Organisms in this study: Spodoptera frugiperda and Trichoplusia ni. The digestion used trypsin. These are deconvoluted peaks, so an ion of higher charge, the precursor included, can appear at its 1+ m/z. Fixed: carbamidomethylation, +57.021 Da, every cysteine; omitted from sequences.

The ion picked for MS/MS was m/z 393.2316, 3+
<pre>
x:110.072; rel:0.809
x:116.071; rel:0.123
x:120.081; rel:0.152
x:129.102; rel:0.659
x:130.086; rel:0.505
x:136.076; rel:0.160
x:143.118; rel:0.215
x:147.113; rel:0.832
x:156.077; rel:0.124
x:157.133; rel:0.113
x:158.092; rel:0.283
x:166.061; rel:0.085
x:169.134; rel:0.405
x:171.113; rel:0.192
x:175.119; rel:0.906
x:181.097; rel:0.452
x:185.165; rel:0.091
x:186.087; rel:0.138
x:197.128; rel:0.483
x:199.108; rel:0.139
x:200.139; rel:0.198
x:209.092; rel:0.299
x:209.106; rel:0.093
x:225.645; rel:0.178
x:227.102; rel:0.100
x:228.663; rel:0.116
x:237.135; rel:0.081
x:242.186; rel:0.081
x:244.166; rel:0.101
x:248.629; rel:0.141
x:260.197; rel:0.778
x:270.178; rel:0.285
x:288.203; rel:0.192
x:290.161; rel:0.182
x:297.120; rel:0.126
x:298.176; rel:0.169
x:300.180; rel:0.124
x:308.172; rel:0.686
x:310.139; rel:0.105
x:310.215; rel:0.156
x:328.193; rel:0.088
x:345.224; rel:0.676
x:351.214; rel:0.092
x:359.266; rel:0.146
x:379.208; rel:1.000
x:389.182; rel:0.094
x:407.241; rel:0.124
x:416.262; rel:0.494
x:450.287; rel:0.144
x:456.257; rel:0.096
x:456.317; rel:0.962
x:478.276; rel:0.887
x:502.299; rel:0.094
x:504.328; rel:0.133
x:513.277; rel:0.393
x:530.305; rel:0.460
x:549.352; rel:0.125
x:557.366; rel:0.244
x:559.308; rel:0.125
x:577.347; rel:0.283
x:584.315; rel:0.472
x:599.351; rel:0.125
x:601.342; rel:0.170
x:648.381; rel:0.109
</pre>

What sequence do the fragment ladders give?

The precursor at m/z 393.2316, charge 3+, has a neutral mass of 1176.673 Da.

y ladder as read from the C-terminus, with water plus a proton (19.018) as the base:
y1 175.119: +156.101 = R
y2 288.203: +113.084 = L/I
y3 345.224: +57.021 = G
y4 416.262: +71.038 = A
y5 530.305: +114.043 = N
y6 601.342: +71.037 = A
Last y ion to MH+: 576.34 = an unresolved gap

In the b series, reading runs from the N-terminus and begins at a proton (1.007):
b2 171.113: +170.106 = possibly A + V, or G + L/I
b3 308.172: +137.059 = H
b4 379.208: +71.036 = A
b5 478.276: +99.068 = V
b6 577.347: +99.071 = V
b7 648.381: +71.034 = A

Combined: (170.106 Da)HAVVANAGLR. These steps give only the mass of each gap. Read L as L or I.

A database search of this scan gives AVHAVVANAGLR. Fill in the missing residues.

170.106 = AV (calculated 170.106)
Total: 1176.673 Da calculated, 1176.673 Da from the precursor.

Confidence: 99%
Marked peaks: 110.072 imm H; 143.118 a2; 158.092 y1-NH3; 171.113 b2; 175.119 y1; 186.087 int(AN); 237.135 int(VH); 288.203 y2; 290.161 b3-H2O; 308.172 b3; 345.224 y3; 351.214 a4; 379.208 b4; 407.241 int(VHAV); 416.262 y4; 478.276 b5; 513.277 y5-NH3; 530.305 y5; 549.352 a6; 577.347 b6; 584.315 y6-NH3; 601.342 y6; 648.381 b7